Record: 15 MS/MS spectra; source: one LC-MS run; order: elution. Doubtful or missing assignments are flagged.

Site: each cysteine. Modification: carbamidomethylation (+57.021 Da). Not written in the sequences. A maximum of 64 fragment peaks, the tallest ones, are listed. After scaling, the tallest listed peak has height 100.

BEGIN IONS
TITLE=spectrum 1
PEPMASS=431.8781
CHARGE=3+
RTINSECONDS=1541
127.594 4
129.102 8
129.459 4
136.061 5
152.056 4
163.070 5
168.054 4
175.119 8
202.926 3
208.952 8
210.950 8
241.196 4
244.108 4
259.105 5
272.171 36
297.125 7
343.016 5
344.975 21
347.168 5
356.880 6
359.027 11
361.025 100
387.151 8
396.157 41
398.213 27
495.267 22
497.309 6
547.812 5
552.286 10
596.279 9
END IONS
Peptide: KLTATEGPGS[Phospho]PR
Confidence: highly likely, 90%
Precursor error: -0.1 ppm | Organism: Homo sapiens
Peaks accounted for:
* 175.119 = y(1)
* 272.171 = y(2)
* 297.125 = y(5)++
* 398.213 = y(4)-H3PO4
* 495.267 = y(5)-H3PO4
* 497.309 = b(5)-H2O
* 552.286 = y(6)-H3PO4

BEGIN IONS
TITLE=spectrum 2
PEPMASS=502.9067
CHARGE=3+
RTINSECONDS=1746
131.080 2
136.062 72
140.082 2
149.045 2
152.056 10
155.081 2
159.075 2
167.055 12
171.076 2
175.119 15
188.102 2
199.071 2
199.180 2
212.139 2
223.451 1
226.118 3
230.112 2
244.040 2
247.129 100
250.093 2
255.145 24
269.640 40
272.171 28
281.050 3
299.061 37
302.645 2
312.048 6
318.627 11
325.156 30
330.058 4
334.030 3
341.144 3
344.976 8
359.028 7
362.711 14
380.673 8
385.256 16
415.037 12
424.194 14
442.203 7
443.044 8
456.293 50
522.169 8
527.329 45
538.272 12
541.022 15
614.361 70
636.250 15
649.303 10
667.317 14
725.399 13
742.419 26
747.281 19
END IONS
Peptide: ESRS[Phospho]PQQSAALPR
Confidence: about even, 55%
Alternative assignments: ES[Phospho]RSPQQSAALPR, about even, 40%
Organism: Homo sapiens
Peaks accounted for for the first candidate:
* 131.080 = internal-SA-CO
* 159.075 = internal-SA
* 175.119 = y(1)
* 199.071 = b(2)-H2O
* 226.118 = internal-PQ
* 230.112 = internal-SAA
* 255.145 = y(2)-NH3
* 272.171 = y(2)
* 362.711 = y(7)-H2O++
* 385.256 = y(3)
* 442.203 = b(4)-H3PO4
* 456.293 = y(4)
* 522.169 = b(4)-H2O
* 527.329 = y(5)
* 614.361 = y(6)
* 667.317 = b(6)-H3PO4
* 725.399 = y(7)-NH3
* 742.419 = y(7)
* 747.281 = b(6)-H2O

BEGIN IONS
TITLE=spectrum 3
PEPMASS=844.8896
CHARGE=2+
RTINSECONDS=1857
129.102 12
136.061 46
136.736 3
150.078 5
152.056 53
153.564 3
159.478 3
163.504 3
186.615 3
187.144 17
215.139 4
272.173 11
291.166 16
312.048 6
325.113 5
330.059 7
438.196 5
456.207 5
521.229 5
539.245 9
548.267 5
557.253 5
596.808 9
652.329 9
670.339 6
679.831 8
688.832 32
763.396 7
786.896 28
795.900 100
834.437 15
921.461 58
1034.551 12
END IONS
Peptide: TIS[Phospho]DGTISASKQESGK
Confidence: highly likely, 95%
Precursor error: -1.1 ppm | Organism: Homo sapiens
Peaks accounted for:
* 129.102 = y(1)-H2O
* 187.144 = a(2)
* 215.139 = b(2)
* 291.166 = y(3)
* 456.207 = b(5)-H3PO4
* 548.267 = y(5)
* 557.253 = b(6)-H3PO4
* 596.808 = y(12)++
* 670.339 = b(7)-H3PO4
* 688.832 = y(14)-H3PO4++
* 763.396 = y(7)
* 795.900 = p-H3PO4++
* 834.437 = y(8)
* 921.461 = y(9)
* 1034.551 = y(10)

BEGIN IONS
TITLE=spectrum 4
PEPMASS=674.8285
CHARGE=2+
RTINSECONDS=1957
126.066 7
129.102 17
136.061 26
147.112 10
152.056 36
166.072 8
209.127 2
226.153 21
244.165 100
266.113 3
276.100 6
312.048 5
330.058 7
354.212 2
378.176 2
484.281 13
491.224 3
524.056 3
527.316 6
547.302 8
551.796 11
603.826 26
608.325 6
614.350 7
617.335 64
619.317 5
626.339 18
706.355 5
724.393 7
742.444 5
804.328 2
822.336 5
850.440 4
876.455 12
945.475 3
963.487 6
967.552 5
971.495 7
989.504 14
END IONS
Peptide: [Acetyl]-ATS[Phospho]PQKSPSVPK
Confidence: more likely than not, 70%
Alternative assignments: [Acetyl]-AT[Phospho]SPQKSPSVPK, less likely, 25%
Organism: Homo sapiens
Peaks accounted for for the first candidate:
* 129.102 = y(1)-H2O
* 147.112 = y(1)
* 226.153 = y(2)-H2O
* 244.165 = y(2)
* 354.212 = internal-PQK
* 484.281 = y(9)++
* 527.316 = y(5)
* 614.350 = y(6)
* 742.444 = y(7)
* 804.328 = b(7)-H2O
* 822.336 = b(7)
* 967.552 = y(9)

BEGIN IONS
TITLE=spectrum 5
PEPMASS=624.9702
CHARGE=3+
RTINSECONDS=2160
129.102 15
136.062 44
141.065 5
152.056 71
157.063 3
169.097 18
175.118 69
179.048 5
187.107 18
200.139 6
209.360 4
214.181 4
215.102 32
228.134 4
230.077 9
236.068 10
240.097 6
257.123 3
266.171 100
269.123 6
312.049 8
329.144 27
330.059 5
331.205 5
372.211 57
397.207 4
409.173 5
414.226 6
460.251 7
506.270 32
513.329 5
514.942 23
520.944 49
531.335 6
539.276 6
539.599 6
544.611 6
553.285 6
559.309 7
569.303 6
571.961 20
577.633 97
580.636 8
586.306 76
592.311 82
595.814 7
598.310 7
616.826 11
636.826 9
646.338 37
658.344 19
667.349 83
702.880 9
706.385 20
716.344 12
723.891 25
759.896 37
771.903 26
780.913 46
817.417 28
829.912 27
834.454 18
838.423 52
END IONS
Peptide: VDNLTYRTS[Phospho]PDSLRR
Confidence: highly likely, 85%
Alternative assignments: VDNLTYRT[Phospho]SPDSLRR, less likely, 10%
Precursor error: -0.2 ppm | Organism: Homo sapiens
Peaks accounted for for the first candidate:
* 175.118 = y(1)
* 187.107 = a(2)
* 200.139 = internal-NL-CO
* 215.102 = b(2)
* 228.134 = internal-NL
* 230.077 = internal-DN
* 266.171 = y(4)++
* 329.144 = b(3)
* 372.211 = y(6)++
* 513.329 = y(4)-H2O
* 531.335 = y(4)
* 569.303 = internal-PDSLR
* 592.311 = p-H3PO4+++
* 616.826 = y(10)-H3PO4++
* 667.349 = y(11)-H3PO4++
* 716.344 = y(11)++
* 723.891 = y(12)-H3PO4++
* 780.913 = y(13)-H3PO4++
* 838.423 = y(14)-H3PO4++

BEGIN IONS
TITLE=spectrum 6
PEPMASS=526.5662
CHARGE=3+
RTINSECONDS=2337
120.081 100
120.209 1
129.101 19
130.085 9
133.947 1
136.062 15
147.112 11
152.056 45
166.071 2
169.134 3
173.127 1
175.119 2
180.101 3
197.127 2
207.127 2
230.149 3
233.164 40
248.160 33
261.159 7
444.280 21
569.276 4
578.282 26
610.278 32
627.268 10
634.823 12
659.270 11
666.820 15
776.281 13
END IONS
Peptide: FLM[Oxidation]ECRNS[Phospho]PVTK
Confidence: highly likely, 90%
Precursor error: -0.7 ppm | Organism: Homo sapiens
Peaks accounted for:
* 120.081 = immonium F
* 129.101 = y(1)-H2O
* 130.085 = y(1)-NH3
* 147.112 = y(1)
* 169.134 = internal-PV-CO
* 197.127 = internal-PV
* 230.149 = y(2)-H2O
* 233.164 = a(2)
* 248.160 = y(2)
* 261.159 = b(2)
* 444.280 = y(4)
* 610.278 = y(10)-H3PO4++
* 627.268 = y(10)-CH4SO++
* 659.270 = y(10)++
* 666.820 = y(11)-H3PO4++

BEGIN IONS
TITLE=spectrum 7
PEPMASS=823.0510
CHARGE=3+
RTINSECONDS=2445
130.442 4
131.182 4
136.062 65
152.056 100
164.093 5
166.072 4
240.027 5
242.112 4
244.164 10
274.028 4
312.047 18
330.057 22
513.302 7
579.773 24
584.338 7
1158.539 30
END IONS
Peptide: VSKS[Phospho]PSPASTSTVPNM[Oxidation]TDAPTAPK
Confidence: less likely, 20%
Alternative assignments: VSKSPS[Phospho]PASTSTVPNM[Oxidation]TDAPTAPK, less likely, 20%
Peaks accounted for for the first candidate:
* 244.164 = y(2)
* 513.302 = y(5)
* 579.773 = y(11)++
* 584.338 = y(6)
* 1158.539 = y(11)

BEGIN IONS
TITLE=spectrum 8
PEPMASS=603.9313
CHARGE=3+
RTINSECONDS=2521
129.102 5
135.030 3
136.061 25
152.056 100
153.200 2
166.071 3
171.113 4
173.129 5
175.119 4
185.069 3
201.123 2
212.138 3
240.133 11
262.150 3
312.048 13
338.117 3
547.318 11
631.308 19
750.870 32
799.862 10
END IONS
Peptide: LGS[Phospho]LSARSDS[Phospho]EATISR
Confidence: less likely, 35%
Alternative assignments: LGS[Phospho]LSARS[Phospho]DSEATISR, less likely, 30%; LGS[Phospho]LS[Phospho]ARSDSEATISR, less likely, 20%
Organism: Homo sapiens
Peaks accounted for for the first candidate:
* 171.113 = b(2)
* 175.119 = y(1)
* 240.133 = b(3)-H3PO4
* 262.150 = y(2)
* 338.117 = b(3)
* 547.318 = y(5)
* 631.308 = y(12)-H3PO4++
* 799.862 = y(15)-H3PO4++

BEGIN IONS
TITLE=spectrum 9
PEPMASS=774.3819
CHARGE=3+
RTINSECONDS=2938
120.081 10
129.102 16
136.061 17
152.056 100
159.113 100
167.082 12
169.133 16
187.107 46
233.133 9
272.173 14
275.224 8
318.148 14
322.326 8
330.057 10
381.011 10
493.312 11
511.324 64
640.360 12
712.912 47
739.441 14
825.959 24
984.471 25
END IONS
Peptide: SVESTS[Phospho]PEPSKIM[Oxidation]LVEPPVAK
Confidence: about even, 60%
Alternative assignments: SVES[Phospho]TSPEPSKIM[Oxidation]LVEPPVAK, less likely, 20%; SVEST[Phospho]SPEPSKIM[Oxidation]LVEPPVAK, less likely, 10%
Organism: Homo sapiens
Peaks accounted for for the first candidate:
* 129.102 = y(1)-H2O
* 159.113 = y(3)++
* 187.107 = b(2)
* 511.324 = y(5)
* 640.360 = y(6)
* 712.912 = y(13)++
* 739.441 = y(7)
* 825.959 = y(15)++

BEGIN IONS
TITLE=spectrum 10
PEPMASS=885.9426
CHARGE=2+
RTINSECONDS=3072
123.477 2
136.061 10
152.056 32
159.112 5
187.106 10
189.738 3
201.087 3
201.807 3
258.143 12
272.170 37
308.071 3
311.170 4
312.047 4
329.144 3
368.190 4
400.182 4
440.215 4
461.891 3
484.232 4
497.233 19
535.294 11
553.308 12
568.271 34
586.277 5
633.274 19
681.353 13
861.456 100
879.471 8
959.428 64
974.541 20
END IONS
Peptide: SVAAEGALLPQTPPS[Phospho]PR
Confidence: highly likely, 85%
Precursor error: -0.4 ppm | Organism: Homo sapiens
Peaks accounted for:
* 159.112 = a(2)
* 187.106 = b(2)
* 201.087 = internal-AE
* 258.143 = b(3)
* 272.170 = y(2)
* 311.170 = b(4)-H2O
* 329.144 = internal-AAEG
* 440.215 = b(5)-H2O
* 497.233 = b(6)-H2O
* 535.294 = y(5)-H3PO4
* 568.271 = b(7)-H2O
* 586.277 = b(7)
* 633.274 = y(5)
* 681.353 = b(8)-H2O
* 861.456 = y(8)-H3PO4
* 959.428 = y(8)
* 974.541 = y(9)-H3PO4

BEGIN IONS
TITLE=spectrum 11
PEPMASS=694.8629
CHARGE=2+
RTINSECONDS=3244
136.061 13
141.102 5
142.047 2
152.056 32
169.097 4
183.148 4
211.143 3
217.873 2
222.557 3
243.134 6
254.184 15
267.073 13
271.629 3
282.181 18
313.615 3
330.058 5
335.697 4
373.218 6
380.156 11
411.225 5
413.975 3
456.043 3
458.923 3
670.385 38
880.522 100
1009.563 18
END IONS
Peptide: S[Phospho]VIEPLPVTPTR
Confidence: highly likely, 90%
Precursor error: +0.0 ppm | Organism: Homo sapiens
Peaks accounted for:
* 169.097 = b(2)-H3PO4
* 183.148 = internal-PL-CO
* 211.143 = internal-PL
* 243.134 = internal-IE
* 267.073 = b(2)
* 282.181 = b(3)-H3PO4
* 335.697 = y(6)++
* 373.218 = y(3)
* 380.156 = b(3)
* 411.225 = b(4)-H3PO4
* 670.385 = y(6)
* 880.522 = y(8)
* 1009.563 = y(9)

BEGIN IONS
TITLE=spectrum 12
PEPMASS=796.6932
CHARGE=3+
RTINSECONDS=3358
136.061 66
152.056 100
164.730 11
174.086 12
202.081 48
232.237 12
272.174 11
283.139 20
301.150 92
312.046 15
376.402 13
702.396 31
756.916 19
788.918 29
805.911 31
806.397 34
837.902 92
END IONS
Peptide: NSVLSDPGLDS[Phospho]PRTS[Phospho]PVIM[Oxidation]AR
Confidence: about even, 40%
Alternative assignments: NSVLSDPGLDSPRT[Phospho]S[Phospho]PVIM[Oxidation]AR, less likely, 10%; NSVLSDPGLDS[Phospho]PRT[Phospho]SPVIM[Oxidation]AR, less likely, 5%
Peaks accounted for for the first candidate:
* 174.086 = a(2)
* 202.081 = b(2)
* 283.139 = b(3)-H2O
* 301.150 = b(3)
* 702.396 = y(6)
* 837.902 = y(15)-H3PO4++

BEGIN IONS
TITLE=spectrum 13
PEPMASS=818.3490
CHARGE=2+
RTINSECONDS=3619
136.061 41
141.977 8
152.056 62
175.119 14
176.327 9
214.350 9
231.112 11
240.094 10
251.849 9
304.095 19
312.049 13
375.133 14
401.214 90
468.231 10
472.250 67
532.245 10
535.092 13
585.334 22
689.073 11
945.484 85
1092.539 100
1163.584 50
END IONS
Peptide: S[Phospho]M[Oxidation]SAAFCSLLAPER
Confidence: more likely than not, 65%
Alternative assignments: SM[Oxidation]S[Phospho]AAFCSLLAPER, less likely, 35%
Organism: Homo sapiens
Peaks accounted for for the first candidate:
* 175.119 = y(1)
* 304.095 = b(3)-H3PO4
* 375.133 = b(4)-H3PO4
* 401.214 = y(3)
* 472.250 = y(4)
* 585.334 = y(5)
* 945.484 = y(8)
* 1092.539 = y(9)
* 1163.584 = y(10)

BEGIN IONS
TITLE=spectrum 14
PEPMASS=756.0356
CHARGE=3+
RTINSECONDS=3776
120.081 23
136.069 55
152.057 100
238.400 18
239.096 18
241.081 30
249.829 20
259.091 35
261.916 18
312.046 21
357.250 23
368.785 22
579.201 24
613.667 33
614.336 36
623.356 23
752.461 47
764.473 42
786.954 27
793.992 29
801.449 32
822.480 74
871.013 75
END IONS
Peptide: EEAPAS[Phospho]PLRPLYPQIS[Phospho]PLK
Confidence: about even, 60%
Peaks accounted for:
* 241.081 = b(2)-H2O
* 259.091 = b(2)
* 357.250 = y(3)
* 752.461 = y(13)-H3PO4++
* 764.473 = y(7)-H3PO4
* 801.449 = y(13)++

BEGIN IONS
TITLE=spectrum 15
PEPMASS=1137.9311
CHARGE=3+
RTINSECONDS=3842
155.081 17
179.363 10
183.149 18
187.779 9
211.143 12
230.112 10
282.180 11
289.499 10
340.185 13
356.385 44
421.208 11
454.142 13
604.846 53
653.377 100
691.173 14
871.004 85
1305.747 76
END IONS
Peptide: GIPLATGDTS[Phospho]PEPELLPGAPLPPPKEVINGNIK
Confidence: about even, 45%
Alternative assignments: GIPLATGDT[Phospho]SPEPELLPGAPLPPPKEVINGNIK, less likely, 5%; GIPLAT[Phospho]GDTSPEPELLPGAPLPPPKEVINGNIK, less likely, 5%
Peaks accounted for for the first candidate:
* 155.081 = internal-PG
* 183.149 = internal-IP-CO
* 211.143 = internal-IP
* 230.112 = internal-ATG
* 282.180 = internal-PLA
* 340.185 = internal-PEL
* 604.846 = y(11)++
* 653.377 = y(12)++
* 871.004 = y(17)++
* 1305.747 = y(12)

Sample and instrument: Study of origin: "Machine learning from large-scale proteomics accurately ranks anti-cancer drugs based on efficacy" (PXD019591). The sample derives from Homo sapiens. Sample conditions: material: cancer cell line. Protease for the digest: trypsin. Acquisition instrument: Q Exactive Plus.